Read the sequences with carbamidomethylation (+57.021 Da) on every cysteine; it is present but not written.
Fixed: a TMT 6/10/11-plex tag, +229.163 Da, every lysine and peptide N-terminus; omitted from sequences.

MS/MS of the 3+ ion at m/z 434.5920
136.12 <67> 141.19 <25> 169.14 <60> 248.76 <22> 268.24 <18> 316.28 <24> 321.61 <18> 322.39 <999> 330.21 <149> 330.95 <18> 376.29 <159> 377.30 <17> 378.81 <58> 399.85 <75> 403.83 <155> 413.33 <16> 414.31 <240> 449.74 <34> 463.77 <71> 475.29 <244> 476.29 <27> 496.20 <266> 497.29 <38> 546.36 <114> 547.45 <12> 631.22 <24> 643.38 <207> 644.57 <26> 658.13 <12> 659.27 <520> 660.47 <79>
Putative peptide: EHYPAVK
Certainty: 99%
Modifications: only the fixed ones; Molecular formula: C55[13C]8H98N12[15N]2O15; Precursor error: -0.3 ppm; Bond coverage: 5 of 6; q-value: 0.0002; Protein: Trehalase (PAPYR_6111, A0ABQ8UFV5)
Ions assigned: imm. Y 136.12, b2(2+) 248.76, y4(2+) 322.39, b3(2+) 330.21, y1 376.29, y1 13C 377.30, b4(2+) 378.81, y5(2+) 403.83, b5(2+) 414.31, y2 475.29, y2 13C 476.29, b2 496.20, b2 13C 497.29, y3 546.36, y3 13C 547.45, a3 631.22, y4 643.38, y4 13C 644.57, b3 659.27, b3 13C 660.47

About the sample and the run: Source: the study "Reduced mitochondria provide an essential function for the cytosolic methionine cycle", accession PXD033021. Organism(s): Paratrimastix pyriformis. Protein cleavage by trypsin. The instrument was Orbitrap Fusion, and the fragmentation method was CID. Low-resolution MS/MS; allow 0.5 m/z on fragment masses.